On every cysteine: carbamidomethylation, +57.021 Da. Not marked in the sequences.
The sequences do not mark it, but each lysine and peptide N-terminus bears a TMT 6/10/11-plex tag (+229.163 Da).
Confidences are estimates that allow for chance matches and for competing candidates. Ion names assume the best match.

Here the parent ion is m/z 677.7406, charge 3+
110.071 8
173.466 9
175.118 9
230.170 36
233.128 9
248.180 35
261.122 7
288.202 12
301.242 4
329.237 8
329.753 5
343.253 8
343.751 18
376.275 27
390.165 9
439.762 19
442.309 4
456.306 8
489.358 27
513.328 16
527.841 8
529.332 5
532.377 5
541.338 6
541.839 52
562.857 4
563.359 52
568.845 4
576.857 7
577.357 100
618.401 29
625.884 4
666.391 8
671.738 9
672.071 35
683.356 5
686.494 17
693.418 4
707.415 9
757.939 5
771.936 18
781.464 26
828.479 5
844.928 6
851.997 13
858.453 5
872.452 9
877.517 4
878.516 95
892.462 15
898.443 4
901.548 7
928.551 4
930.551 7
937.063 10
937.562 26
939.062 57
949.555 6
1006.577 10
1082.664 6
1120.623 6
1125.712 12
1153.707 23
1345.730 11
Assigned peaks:
- y1, 376.275
- y2, 489.358
- y3, 618.401
- y4, 781.464
- y5, 878.516
- y5^2, 439.762
- y6, 949.555
- y7, 1006.577
- y8, 1120.623
- y10, 1345.730
- y11^2, 851.997
- b1, 329.237
- b2, 686.494
- b2^2, 343.751
- b4^2, 456.306
- b5^2, 513.328
- b6, 1082.664
- b6^2, 541.839
- b7, 1153.707
- b7^2, 577.357
- b8^2, 625.884
- b9^2, 707.415
- b10^2, 771.936
- b11^2, 828.479
- b7-NH3^2, 568.845
- a1, 301.242
- a7, 1125.712
- p-H2O^3, 671.738
- p-NH3^3, 672.071
- internal PY-CO, 233.128
- internal PY, 261.122
- internal PYE, 390.165
- cleaved tag, 230.170
Hits: {"VKPQNGAPYEIK": "99%"}
Calculated mass: 2030.2133 Da
Error: -6.6 ppm
Protein: Aconitate hydratase, mitochondrial (CTHT_0048840, G0SB45)
Precursor neutral mass: 2030.200 Da

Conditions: Source species: Thermochaetoides thermophila. The proteins were cleaved with trypsin. Setup: Q Exactive Plus, HCD.